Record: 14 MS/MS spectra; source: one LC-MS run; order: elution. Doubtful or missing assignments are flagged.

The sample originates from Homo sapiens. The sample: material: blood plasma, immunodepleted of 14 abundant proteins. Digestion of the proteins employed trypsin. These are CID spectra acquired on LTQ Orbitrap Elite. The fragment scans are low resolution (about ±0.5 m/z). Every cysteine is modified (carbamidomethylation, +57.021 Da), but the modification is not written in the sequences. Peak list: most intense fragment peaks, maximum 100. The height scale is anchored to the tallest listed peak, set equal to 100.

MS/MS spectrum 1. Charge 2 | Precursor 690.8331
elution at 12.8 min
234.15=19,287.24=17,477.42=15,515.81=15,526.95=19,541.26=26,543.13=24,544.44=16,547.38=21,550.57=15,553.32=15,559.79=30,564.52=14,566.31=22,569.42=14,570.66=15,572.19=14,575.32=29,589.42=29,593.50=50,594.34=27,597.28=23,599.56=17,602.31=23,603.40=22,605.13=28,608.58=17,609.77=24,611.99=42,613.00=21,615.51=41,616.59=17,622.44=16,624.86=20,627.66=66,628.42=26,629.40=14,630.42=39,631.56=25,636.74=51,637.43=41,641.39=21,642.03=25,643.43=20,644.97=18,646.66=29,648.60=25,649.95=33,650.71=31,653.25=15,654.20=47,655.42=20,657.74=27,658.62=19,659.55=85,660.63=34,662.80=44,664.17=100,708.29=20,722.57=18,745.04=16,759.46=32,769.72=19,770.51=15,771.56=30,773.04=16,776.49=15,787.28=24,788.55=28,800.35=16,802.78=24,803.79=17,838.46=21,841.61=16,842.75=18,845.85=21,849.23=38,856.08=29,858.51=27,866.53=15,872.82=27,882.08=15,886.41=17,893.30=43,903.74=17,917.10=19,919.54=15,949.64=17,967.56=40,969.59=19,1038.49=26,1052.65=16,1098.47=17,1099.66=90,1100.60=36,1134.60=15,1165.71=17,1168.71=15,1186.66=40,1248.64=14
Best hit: unidentified

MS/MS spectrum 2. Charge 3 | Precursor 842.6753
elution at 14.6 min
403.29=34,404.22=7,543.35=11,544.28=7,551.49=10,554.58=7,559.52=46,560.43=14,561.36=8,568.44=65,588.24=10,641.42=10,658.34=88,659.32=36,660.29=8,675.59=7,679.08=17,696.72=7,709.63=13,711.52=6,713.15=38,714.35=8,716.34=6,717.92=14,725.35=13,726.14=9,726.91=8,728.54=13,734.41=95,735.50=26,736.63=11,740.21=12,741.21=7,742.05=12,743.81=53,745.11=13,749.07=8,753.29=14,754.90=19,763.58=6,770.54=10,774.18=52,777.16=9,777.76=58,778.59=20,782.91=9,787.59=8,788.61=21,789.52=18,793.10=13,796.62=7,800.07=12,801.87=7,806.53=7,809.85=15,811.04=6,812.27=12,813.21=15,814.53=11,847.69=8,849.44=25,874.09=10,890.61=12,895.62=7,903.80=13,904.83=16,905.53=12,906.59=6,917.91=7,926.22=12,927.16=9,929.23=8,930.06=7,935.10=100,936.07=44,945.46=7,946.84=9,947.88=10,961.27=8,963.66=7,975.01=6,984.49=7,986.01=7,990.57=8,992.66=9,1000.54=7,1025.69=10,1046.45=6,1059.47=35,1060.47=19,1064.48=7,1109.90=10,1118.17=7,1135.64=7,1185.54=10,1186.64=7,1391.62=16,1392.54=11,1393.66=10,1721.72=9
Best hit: RLLCN(deam)GDNDCGDQSDEANCRR, fair, 70%; else RLLCNGDN(deam)DCGDQSDEANCRR, speculative, 15%
The doubt is over which residue is modified.
Peak identities, taking the likeliest candidate: 935.10 y16²⁺ | 734.41 y12²⁺ | 658.34 b5 | 568.44 y9²⁺ | 659.32 b5 isotope | 1059.47 b9 | 403.29 y6²⁺ | 1060.47 b9 isotope | 1391.62 b12 | 753.29 y19³⁺ | 1392.54 b12 isotope | 543.35 b4 | 588.24 y4-NH3 | 1185.54 y20²⁺ | 992.66 y17²⁺ | 782.91 y13-H2O²⁺ | 1721.72 b15 | 961.27 b17²⁺ | 1135.64 y9

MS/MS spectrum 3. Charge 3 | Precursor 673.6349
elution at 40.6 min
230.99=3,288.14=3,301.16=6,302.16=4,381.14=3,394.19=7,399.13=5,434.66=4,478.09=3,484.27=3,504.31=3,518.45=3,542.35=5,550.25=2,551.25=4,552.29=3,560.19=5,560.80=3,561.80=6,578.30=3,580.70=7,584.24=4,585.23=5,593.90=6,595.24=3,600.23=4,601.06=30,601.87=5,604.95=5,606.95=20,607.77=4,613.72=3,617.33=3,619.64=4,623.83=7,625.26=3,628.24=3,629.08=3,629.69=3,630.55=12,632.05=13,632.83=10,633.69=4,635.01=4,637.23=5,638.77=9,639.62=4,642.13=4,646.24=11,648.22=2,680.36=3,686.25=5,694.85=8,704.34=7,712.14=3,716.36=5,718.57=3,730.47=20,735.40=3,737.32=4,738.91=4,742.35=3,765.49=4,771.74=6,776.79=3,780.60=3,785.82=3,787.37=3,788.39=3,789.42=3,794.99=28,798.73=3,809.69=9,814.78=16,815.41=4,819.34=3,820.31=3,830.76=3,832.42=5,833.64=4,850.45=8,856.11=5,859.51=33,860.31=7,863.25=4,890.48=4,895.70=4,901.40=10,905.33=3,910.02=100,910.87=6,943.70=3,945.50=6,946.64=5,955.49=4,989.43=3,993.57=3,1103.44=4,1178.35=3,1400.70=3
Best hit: SLTEEAENWGDGEPNN(deam)KK, fair, 65%; else SLTEEAENWGDGEPN(deam)NKK, speculative, 30%
The doubt is over which residue is modified.
Peak identities, taking the likeliest candidate: 910.02 y16²⁺ | 859.51 y15²⁺ | 601.06 y5 or y16-H2O³⁺ | 794.99 y14²⁺ | 606.95 y16³⁺ | 730.47 y6 or y13²⁺ | 630.55 y11²⁺ | 638.77 y17-H2O³⁺ | 694.85 y12²⁺ | 560.19 b5 | 787.37 y7 | 504.31 y4 | 742.35 b7-H2O

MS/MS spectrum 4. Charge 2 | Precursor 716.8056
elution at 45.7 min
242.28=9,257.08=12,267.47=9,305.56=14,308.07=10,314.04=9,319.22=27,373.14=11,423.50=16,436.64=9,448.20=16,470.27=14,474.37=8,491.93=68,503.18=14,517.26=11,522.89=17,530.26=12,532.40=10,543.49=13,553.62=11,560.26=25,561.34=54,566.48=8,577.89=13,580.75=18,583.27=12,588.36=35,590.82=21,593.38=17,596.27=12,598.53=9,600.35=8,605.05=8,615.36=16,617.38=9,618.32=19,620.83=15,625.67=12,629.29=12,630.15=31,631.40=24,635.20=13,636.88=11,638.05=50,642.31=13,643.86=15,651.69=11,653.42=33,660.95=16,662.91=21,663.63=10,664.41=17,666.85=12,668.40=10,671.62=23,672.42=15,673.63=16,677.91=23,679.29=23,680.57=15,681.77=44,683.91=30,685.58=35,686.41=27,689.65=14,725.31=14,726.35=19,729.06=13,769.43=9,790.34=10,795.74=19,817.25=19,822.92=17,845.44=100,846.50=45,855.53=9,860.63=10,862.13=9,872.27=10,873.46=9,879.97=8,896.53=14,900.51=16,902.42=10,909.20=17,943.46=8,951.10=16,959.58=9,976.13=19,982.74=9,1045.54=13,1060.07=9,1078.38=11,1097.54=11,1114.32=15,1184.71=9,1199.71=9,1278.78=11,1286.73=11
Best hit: unassigned

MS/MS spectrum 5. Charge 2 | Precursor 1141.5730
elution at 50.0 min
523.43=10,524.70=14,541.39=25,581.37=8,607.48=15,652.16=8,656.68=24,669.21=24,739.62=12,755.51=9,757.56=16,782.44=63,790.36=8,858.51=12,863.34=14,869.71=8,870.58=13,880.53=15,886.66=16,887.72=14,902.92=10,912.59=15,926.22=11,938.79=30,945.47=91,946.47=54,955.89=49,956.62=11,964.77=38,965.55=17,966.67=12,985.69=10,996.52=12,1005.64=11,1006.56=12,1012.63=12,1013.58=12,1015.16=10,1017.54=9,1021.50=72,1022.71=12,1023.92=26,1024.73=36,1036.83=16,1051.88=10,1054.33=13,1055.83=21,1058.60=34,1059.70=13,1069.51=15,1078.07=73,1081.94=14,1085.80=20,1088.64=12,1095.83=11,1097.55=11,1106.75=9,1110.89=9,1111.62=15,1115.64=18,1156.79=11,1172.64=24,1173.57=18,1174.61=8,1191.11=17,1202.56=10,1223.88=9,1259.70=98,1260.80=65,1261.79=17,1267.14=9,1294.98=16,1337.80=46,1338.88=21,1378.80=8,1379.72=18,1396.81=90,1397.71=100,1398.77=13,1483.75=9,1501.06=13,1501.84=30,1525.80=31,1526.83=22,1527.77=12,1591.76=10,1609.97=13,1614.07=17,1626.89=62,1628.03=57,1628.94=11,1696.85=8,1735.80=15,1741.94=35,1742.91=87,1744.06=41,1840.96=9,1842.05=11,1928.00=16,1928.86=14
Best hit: KLISVDTEHSNIYLQ(-nh3)NGPDR, tentative, 45%; else KLISVDTEHSNIYLQN(-nh3)GPDR, speculative, 25%
The doubt is over which residue is modified.
Peak identities, taking the likeliest candidate: 1259.70 y11 | 945.47 y8 | 1396.81 y12 | 1260.80 y11 isotope | 782.44 y7 | 1626.89 y14 | 1628.03 y14 isotope | 946.47 y8 isotope | 1337.80 b12 | 964.77 y17²⁺ | 1741.94 y15 | 1058.60 y9 | 1525.80 y13 | 541.39 b5 | 656.68 b6 | 1172.64 y10 | 669.21 y6 | 1526.83 y13 isotope | 1338.88 b12 isotope | 1173.57 y10 isotope | 1379.72 y12-NH3 | 1614.07 b14 | 1928.00 y17 | 757.56 b7 | 886.66 b8 | 1928.86 y17 isotope | 1059.70 y9 isotope | 858.51 a8 | 1006.56 b9-NH3 | 739.62 b7-H2O | 1005.64 b9-H2O | 1842.05 y16 isotope | 523.43 b5-H2O | 1840.96 y16 | 1483.75 b13-NH3

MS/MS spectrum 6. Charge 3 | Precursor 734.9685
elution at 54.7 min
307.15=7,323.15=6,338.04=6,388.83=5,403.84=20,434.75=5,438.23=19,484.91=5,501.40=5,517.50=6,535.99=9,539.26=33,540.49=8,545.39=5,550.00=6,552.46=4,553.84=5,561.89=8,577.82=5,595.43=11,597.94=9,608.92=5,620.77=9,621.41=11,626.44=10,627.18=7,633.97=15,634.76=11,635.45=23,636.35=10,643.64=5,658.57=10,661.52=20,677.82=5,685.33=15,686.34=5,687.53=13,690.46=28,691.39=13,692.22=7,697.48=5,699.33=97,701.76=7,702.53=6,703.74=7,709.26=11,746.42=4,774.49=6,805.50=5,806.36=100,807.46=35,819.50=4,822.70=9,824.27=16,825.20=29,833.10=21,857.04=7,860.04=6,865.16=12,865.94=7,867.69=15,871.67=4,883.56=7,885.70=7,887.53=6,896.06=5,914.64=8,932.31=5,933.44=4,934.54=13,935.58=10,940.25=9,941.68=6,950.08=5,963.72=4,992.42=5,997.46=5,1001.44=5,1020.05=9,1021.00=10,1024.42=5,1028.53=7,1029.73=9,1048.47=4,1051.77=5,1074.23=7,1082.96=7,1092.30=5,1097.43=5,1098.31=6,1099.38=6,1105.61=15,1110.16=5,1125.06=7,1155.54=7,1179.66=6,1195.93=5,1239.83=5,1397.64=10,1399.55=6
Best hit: M(ox)HSMN(-nh3)GFMYGNQPGLTMCK, speculative, 35%; else MHSM(ox)N(-nh3)GFMYGNQPGLTMCK, speculative, 25%; else MHSMN(-nh3)GFM(ox)YGNQPGLTMCK, speculative, 10%
The doubt is over which residue is modified.
Peak identities, taking the likeliest candidate: 806.36 y7 | 699.33 b12²⁺ | 807.46 y7 isotope | 539.26 y4 | 690.46 b12-H2O²⁺ | 833.10 b15²⁺ | 403.84 y7²⁺ | 438.23 y3 | 1105.61 y10 | 934.54 y8 | 709.26 y6 | 1397.64 b12 | 940.25 b17-H2O²⁺ or b17-NH3²⁺ | 307.15 y2 | 883.56 b16²⁺ | 1155.54 b10 | 1028.53 y18²⁺ | 1399.55 y12 | 1098.31 b9 | 1048.47 y9

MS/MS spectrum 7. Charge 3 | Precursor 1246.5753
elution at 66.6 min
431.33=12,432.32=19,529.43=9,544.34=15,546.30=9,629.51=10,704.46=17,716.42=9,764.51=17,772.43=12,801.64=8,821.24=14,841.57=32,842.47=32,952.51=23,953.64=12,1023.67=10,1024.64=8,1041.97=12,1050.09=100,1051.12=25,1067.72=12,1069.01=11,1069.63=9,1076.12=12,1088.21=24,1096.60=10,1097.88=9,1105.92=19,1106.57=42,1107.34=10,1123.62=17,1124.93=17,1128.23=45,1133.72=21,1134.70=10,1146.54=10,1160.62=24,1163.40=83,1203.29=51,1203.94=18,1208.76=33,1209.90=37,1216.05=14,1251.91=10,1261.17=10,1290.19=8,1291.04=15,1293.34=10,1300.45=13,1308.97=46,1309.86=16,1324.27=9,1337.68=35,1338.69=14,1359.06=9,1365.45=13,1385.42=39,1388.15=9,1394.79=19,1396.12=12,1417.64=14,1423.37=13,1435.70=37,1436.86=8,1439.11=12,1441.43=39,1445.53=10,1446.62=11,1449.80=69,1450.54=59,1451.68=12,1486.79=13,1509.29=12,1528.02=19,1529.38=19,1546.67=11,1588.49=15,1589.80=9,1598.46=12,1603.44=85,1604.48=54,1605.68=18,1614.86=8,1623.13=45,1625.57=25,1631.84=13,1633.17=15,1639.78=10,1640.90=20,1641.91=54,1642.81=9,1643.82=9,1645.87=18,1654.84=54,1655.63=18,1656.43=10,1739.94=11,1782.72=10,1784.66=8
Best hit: DHSHGPPLPQGPPPLLPMSCSSCQHATFGTN(deam)GAQR, good, 85%
Peak identities: 841.57 b8 | 1088.21 y31³⁺ | 1160.62 y11 | 952.51 y9 | 1640.90 b16 | 1528.02 b15 | 704.46 y7 | 1123.62 b11 | 764.51 b15²⁺ or b22³⁺ | 821.24 b16²⁺ | 431.33 y4 | 953.64 y9 isotope | 1546.67 b29²⁺ | 629.51 y6-H2O | 1023.67 y10 | 1782.72 y16 or b34²⁺ | 546.30 y5

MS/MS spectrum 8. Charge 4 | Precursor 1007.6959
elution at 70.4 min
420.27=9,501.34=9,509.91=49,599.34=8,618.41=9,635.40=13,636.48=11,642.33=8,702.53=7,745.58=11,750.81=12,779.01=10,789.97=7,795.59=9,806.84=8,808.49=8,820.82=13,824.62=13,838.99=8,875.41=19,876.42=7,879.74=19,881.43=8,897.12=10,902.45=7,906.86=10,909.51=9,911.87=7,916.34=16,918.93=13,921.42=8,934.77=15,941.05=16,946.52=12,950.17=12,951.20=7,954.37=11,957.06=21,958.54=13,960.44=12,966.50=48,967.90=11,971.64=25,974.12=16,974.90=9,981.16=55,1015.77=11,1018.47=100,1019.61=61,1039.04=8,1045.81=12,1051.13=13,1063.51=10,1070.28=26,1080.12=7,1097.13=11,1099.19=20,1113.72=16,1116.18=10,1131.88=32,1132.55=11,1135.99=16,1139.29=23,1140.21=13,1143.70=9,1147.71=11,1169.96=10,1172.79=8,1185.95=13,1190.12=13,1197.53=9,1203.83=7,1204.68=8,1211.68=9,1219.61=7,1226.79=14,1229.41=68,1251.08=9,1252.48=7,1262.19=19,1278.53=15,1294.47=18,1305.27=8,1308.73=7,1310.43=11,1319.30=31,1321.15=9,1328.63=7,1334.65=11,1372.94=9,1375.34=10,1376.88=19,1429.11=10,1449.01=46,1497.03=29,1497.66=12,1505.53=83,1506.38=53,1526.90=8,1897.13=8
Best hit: GDAVCTESGWRPLPSCEEKSCDN(deam)PYIPNGDYSPLR, fair, 80%; else GDAVCTESGWRPLPSCEEKSCDNPYIPNGDYSPLR with an M+1 precursor, speculative, 10%
Either deamidation, or the instrument picked a heavier isotope.
Peak identities, taking the likeliest candidate: 1018.47 y9 | 1505.53 b26²⁺ | 1229.41 y31³⁺ | 1019.61 y9 isotope | 509.91 y9²⁺ | 966.50 b25³⁺ | 1449.01 b25²⁺ | 1131.88 b30³⁺ | 1319.30 b23²⁺ | 1070.28 y27³⁺ | 1099.19 y28³⁺ | 1294.47 y11 | 635.40 y5 | 1063.51 y18²⁺ or b10 | 921.42 y8 | 1203.83 b21²⁺ | 1219.61 b11 | 1252.48 b22-H2O²⁺

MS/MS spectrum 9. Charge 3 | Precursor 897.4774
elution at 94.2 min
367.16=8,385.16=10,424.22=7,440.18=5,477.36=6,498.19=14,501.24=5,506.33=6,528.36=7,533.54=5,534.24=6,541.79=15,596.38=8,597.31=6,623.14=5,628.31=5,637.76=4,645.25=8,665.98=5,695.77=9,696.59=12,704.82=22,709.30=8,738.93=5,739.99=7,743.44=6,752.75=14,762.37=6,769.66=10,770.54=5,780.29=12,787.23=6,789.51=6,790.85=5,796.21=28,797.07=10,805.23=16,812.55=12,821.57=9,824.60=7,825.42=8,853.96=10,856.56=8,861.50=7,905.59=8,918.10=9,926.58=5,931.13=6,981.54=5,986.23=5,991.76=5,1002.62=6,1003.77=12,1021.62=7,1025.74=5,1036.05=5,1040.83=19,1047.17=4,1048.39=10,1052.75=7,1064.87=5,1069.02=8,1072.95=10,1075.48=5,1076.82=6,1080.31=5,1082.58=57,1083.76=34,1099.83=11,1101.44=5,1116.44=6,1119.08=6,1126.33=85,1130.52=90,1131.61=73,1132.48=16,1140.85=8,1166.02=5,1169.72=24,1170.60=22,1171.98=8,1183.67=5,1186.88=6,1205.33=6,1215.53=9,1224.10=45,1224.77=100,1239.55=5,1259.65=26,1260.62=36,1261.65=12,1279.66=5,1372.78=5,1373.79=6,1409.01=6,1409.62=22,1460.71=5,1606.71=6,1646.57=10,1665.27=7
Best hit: LQELHLSSNGLESLSPEFLRPVPQ, good, 90%
Peak identities: 1126.33 b20²⁺ | 1082.58 y9 | 1224.10 b22²⁺ | 1083.76 y9 isotope | 1169.72 y10 | 704.82 b13²⁺ | 1170.60 y10 isotope | 805.23 b15²⁺ | 541.79 y9²⁺ | 752.75 b14-H2O²⁺ or b14-NH3²⁺ | 1048.39 b19²⁺ | 695.77 b13-H2O²⁺ | 918.10 b17²⁺ | 821.57 b7 | 596.38 y5 | 709.30 y6 | 856.56 y7 | 440.18 y4

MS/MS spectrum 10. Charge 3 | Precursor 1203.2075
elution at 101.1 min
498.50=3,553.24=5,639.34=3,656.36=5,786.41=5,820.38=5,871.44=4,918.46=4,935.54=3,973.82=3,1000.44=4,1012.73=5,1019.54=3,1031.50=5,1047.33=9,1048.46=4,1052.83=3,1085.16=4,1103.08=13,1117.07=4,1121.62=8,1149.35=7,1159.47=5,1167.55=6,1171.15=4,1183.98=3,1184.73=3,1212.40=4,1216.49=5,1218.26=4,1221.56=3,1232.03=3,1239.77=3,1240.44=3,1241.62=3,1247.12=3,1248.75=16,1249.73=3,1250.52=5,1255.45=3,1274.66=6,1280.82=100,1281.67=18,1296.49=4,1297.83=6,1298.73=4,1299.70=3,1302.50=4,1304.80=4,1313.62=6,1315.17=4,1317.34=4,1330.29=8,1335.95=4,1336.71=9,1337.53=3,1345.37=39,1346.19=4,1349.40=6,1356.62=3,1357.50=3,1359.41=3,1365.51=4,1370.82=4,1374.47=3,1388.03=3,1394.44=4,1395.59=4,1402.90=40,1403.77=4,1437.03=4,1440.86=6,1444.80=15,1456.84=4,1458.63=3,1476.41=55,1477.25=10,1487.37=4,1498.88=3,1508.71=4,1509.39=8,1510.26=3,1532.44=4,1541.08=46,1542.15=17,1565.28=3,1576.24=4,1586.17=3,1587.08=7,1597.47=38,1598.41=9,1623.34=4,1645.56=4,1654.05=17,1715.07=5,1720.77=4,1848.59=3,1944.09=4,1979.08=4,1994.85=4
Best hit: WNILEFDEPTENDAQCLTRPYYSDVDIM(ox)R with an M+1 precursor, speculative, 35%; else WNILEFDEPTEN(deam)DAQCLTRPYYSDVDIM(ox)R, speculative, 20%; else WNILEFDEPTENDAQ(deam)CLTRPYYSDVDIM(ox)R, speculative, 15%
Peak identities, taking the likeliest candidate: 1280.82 y21²⁺ | 1476.41 y24²⁺ | 1541.08 y25²⁺ | 1402.90 y23²⁺ | 1345.37 y22²⁺ | 1597.47 y26²⁺ | 1654.05 y27²⁺ | 1103.08 y27³⁺ | 1047.33 b8 | 1274.66 y10 | 786.41 b6-NH3 | 656.36 b5 | 1159.47 y9-H2O | 918.46 b7 | 1117.07 y18²⁺ | 1048.46 b8 isotope | 1232.03 y20²⁺ | 1374.47 b11 | 1356.62 b11-H2O

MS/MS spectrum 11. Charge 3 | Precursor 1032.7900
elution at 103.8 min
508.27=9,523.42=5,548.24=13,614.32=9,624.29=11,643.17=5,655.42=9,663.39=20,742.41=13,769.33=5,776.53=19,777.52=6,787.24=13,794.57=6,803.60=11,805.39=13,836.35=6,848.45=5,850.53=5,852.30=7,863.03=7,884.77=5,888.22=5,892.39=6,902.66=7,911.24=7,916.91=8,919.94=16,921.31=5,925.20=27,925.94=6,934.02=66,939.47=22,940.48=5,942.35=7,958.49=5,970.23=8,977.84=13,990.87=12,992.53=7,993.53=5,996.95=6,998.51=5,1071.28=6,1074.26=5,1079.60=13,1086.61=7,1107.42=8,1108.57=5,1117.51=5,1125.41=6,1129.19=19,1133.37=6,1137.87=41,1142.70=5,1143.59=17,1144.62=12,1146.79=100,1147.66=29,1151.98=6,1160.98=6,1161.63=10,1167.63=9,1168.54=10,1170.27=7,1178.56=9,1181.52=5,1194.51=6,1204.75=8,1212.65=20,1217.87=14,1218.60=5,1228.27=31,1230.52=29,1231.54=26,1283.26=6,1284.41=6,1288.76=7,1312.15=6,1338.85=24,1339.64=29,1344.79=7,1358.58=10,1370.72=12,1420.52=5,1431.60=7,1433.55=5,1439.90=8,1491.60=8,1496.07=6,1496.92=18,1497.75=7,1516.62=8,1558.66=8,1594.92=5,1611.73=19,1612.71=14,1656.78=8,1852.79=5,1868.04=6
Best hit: YTTFEYPNTIS(fo)FSCNTGFYLNGADSAK, speculative, 15%; else YTTFEYPNTISFS(fo)CNTGFYLNGADSAK, speculative, 15%; else YTTFEYPNTISFSCNT(fo)GFYLNGADSAK, speculative, 5%
The doubt is over which residue is modified.
Peak identities, taking the likeliest candidate: 1146.79 y21²⁺ | 934.02 y17²⁺ | 1137.87 y21-H2O²⁺ or y21-NH3²⁺ | 1228.27 y22²⁺ | 1230.52 b10 | 1231.54 b10 isotope | 1212.65 b10-H2O | 1217.87 b20²⁺ | 977.84 b16²⁺ | 805.39 b6 | 787.24 b6-H2O | 548.24 y6 | 990.87 y18²⁺ | 624.29 b5-H2O | 1161.63 b19²⁺ | 614.32 a5 | 998.51 b8-H2O | 1117.51 b9 | 1142.70 y11

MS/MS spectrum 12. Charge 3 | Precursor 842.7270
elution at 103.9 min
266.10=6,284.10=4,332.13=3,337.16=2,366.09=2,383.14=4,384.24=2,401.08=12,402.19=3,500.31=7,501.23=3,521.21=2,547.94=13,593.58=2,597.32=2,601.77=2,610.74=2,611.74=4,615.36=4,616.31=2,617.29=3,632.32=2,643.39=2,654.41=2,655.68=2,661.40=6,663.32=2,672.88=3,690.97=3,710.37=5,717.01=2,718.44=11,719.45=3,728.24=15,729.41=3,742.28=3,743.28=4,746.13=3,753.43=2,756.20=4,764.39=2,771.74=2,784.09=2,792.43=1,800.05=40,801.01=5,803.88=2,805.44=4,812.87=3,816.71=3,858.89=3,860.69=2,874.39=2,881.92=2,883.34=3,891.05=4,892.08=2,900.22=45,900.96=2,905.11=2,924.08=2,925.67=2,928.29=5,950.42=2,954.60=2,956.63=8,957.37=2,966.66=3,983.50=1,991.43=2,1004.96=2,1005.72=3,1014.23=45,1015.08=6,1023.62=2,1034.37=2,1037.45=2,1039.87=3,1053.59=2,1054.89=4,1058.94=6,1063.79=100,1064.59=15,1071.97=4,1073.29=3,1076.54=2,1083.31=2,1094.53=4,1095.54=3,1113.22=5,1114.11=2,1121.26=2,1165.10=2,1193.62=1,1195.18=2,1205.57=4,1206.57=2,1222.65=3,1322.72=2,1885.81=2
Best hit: (fo)-ADSVVDLLSYNVQGSGETTYDHK, good, 85%
Peak identities: 1063.79 y19²⁺ | 1014.23 y18²⁺ | 900.22 y16²⁺ | 800.05 y14²⁺ | 728.24 b7 | 547.94 y10²⁺ | 401.08 b4 | 718.44 y13²⁺ | 956.63 y17²⁺ | 500.31 b5 | 661.40 y12²⁺ | 266.10 y2-H2O | 928.29 b9 | 615.36 b6 | 1094.53 y10 | 611.74 y11²⁺ | 1222.65 y11 | 402.19 b4 isotope | 729.41 b7 isotope | 1095.54 y10 isotope | 501.23 b5 isotope | 332.13 y5²⁺ | 663.32 y5 | 764.39 y6 | 616.31 b6 isotope

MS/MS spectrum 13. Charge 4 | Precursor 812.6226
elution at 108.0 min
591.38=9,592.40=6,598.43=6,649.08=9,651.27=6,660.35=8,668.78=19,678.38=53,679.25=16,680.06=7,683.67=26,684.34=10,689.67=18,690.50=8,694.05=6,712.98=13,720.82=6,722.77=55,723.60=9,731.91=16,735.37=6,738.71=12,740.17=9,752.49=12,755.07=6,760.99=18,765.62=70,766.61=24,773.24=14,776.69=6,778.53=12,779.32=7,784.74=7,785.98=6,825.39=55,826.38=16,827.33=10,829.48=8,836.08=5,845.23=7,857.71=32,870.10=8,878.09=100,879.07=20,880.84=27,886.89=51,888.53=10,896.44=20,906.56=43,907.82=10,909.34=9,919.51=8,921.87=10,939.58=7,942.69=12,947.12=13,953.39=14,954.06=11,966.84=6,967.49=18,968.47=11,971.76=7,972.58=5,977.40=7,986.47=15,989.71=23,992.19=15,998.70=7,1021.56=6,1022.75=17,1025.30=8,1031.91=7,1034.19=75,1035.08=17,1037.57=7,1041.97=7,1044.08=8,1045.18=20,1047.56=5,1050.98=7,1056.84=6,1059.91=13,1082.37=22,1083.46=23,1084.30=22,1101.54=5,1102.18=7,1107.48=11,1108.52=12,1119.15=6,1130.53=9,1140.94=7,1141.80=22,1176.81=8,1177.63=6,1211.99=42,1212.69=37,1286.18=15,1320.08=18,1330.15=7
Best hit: (fo)-DGWHSWPIAHQWPQGPSAVDAAFSWEEK, tentative, 60%; else DGWHS(fo)WPIAHQWPQGPSAVDAAFSWEEK, speculative, 25%
The doubt is over which residue is modified.
Peak identities, taking the likeliest candidate: 878.09 b14²⁺ | 1034.19 b18²⁺ | 765.62 b12²⁺ | 722.77 b19³⁺ | 825.39 y6 | 678.38 y5 | 906.56 b15²⁺ | 1211.99 b22²⁺ | 857.71 b23³⁺ | 1083.46 b19²⁺ | 1082.37 y9 | 896.44 y7 | 967.49 y8 | 826.38 y6 isotope | 679.25 y5 isotope | 968.47 y8 isotope | 591.38 y4 | 998.70 b17²⁺

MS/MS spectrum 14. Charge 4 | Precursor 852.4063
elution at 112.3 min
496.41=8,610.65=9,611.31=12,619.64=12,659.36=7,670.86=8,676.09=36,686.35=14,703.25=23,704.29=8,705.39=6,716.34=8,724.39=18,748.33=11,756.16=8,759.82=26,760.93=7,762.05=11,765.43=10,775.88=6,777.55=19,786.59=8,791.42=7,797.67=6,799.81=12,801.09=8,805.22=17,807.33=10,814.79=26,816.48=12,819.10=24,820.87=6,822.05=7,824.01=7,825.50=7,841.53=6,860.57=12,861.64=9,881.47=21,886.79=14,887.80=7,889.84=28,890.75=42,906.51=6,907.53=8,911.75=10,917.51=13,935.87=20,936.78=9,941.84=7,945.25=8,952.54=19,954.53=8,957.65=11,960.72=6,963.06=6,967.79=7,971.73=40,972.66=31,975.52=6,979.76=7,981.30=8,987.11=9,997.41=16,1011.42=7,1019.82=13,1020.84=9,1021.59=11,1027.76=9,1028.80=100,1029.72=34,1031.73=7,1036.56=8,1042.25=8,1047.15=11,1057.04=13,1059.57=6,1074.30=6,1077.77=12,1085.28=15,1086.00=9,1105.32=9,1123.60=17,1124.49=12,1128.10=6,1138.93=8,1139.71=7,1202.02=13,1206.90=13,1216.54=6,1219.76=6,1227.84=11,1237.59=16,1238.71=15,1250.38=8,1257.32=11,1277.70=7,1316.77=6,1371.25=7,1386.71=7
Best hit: FPLYNLGFGNNLNYNFLEN(deam)M(ox)ALENHGFAR, speculative, 25%; else FPLYNLGFGNNLNYNFLENM(ox)ALEN(deam)HGFAR, speculative, 20%; else FPLYNLGFGNNLN(deam)YNFLENM(ox)ALENHGFAR, speculative, 15%; else FPLYNLGFGN(deam)NLNYNFLENM(ox)ALENHGFAR, speculative, 10%
The doubt is over which residue is modified.
Peak identities, taking the likeliest candidate: 1028.80 y17²⁺ | 890.75 y15²⁺ | 971.73 y16²⁺ | 676.09 b12²⁺ | 952.54 b8 | 1123.60 b10 or b19²⁺ | 1237.59 b11 | 1238.71 b11 isotope | 748.33 b6 | 945.25 b16²⁺ | 1386.71 y24²⁺